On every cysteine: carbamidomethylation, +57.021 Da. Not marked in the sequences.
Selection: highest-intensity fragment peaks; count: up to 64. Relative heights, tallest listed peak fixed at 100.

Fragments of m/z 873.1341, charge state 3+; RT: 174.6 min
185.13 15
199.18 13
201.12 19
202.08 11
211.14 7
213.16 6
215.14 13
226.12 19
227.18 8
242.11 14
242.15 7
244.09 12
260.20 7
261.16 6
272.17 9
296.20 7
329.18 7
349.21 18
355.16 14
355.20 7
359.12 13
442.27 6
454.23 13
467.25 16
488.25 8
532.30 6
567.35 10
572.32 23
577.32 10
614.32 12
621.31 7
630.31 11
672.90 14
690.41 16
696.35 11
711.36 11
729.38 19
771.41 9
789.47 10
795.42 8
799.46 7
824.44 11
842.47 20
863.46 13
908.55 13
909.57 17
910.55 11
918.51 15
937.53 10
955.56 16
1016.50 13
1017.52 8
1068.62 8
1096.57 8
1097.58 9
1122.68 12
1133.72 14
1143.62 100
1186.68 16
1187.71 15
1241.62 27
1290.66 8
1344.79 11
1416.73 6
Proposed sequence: LATDTQVILLSATM(+15.99)PQEVLEVTTK (90%)
Monoisotopic mass: 2616.3932 Da
Error: -4.9 ppm
From protein: RNA helicase (eif4a1a, Q802C9)
Protein's organism: Danio rerio
Observed mass: 2616.380 Da
Peak identities:
* 185.13 = b2
* 329.18 = int TQV
* 349.21 = y3
* 355.16 = int PQE
* 454.23 = int PQEV
* 572.32 = y10++
* 577.32 = y5
* 630.31 = b6
* 690.41 = y6
* 696.35 = y12++
* 711.36 = b7-H2O
* 729.38 = b7
* 789.47 = y7
* 824.44 = b8-H2O
* 842.47 = b8
* 918.51 = y8
* 937.53 = b9-H2O
* 955.56 = b9
* 1068.62 = b10
* 1143.62 = y10
* 1290.66 = y11

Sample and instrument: Sample origin: Danio rerio. Sample conditions: material: whole brain homogenate. enzyme=trypsin. Which instrument? Q Exactive.